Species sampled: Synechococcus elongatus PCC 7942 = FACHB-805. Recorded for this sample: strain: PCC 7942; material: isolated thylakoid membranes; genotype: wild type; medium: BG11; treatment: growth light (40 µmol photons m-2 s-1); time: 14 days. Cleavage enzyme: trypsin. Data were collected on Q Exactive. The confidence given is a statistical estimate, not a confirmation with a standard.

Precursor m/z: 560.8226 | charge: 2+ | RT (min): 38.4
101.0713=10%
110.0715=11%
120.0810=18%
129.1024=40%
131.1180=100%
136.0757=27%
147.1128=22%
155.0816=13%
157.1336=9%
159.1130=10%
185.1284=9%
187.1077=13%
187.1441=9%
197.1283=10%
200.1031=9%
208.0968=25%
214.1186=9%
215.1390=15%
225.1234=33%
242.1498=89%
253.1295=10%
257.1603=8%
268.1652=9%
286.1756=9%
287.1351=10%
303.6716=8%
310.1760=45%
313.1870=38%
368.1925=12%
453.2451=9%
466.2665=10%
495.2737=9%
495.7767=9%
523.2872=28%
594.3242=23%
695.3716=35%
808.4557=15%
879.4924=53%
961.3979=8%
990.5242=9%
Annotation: 242.1498 -> b2; 879.4924 -> y9; 310.1760 -> y2; 129.1024 -> y1-H2O; 313.1870 -> b3; 695.3716 -> y7; 225.1234 -> b2-NH3; 523.2872 -> y5; 136.0757 -> Y immonium; 594.3242 -> y6; 147.1128 -> y1; 808.4557 -> y8; 215.1390 -> internal-LT; 466.2665 -> y4; 101.0713 -> Q immonium; 287.1351 -> internal-TAGG; 197.1283 -> internal-LT-H2O; 990.5242 -> y10-NH3; 286.1756 -> internal-ALT; 268.1652 -> internal-ALT-H2O; 185.1284 -> internal-AL; 187.1441 -> internal-LT-CO; 495.7767 -> y10-H2O 2+ isotope; 200.1031 -> internal-QA; 214.1186 -> internal-GGV; 157.1336 -> internal-AL-CO; 495.2737 -> y10-H2O 2+
Interpretation: LQALTAGGVYK
Match probability: 99%
Modifications: none
Formula: C51H85N13O15
Matched intensity: 71%
Bonds covered: 8 of 10